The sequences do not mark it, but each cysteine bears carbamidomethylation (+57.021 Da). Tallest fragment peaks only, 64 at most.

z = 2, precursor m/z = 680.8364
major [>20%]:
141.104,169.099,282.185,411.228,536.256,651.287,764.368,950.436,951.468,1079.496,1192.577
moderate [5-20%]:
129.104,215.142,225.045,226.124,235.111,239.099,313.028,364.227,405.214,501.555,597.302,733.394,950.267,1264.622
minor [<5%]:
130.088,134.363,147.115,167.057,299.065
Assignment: PALEWLDMGSNK
Match probability: 0.99
PTMs: none; Mass error: +6.6 ppm; Explained intensity: 72%; Organism: Homo sapiens
Peak assignments: [(129.104, "y1-H2O"), (130.088, "y1-NH3"), (141.104, "a2"), (147.115, "y1"), (169.099, "b2"), (282.185, "b3"), (405.214, "y4"), (411.228, "b4"), (536.256, "y5"), (651.287, "y6"), (764.368, "y7"), (1079.496, "y9"), (1192.577, "y10")]

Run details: The sample was prepared from Homo sapiens. Tandem mass spectra were obtained by HCD.